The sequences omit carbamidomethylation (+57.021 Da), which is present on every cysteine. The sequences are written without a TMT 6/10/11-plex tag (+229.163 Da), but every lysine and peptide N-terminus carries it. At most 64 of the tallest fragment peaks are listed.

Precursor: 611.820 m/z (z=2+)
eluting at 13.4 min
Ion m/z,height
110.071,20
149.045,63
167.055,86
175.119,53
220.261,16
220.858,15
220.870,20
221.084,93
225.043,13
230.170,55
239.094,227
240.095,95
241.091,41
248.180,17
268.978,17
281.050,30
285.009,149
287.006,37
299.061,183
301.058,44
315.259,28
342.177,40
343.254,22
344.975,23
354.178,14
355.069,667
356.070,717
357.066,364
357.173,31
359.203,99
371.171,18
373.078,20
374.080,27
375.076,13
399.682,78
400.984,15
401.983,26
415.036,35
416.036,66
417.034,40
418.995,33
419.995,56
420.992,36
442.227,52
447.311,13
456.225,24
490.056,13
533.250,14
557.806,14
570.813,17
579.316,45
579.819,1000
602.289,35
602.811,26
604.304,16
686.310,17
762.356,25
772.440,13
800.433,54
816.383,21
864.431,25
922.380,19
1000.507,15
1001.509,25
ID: LSTM[Oxidation]GEPSR
Match confidence: probable
Mods: oxidation on M4 | Molecular formula: C47[13C]4H88N13[15N]O18S | Monoisotopic mass: 1221.6226 Da | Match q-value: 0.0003
Annotated peaks:
- 175.12: y1+
- 359.20: y3+
- 343.25: b1+
- 864.43: b6+
- 342.18: y3-NH3+
- 816.38: y8-CH4SO+
- 800.43: b6-CH4SO+
- 315.26: a1+
- 579.82: prec-CH4SO++
- 602.81: prec-H2O++
- 230.17: cleaved tag

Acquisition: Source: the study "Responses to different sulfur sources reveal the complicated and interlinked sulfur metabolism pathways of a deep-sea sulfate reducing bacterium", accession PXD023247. Sample source (organism): Oceanidesulfovibrio marinus. The peptides result from digestion with trypsin. These are HCD spectra acquired on Q Exactive Plus.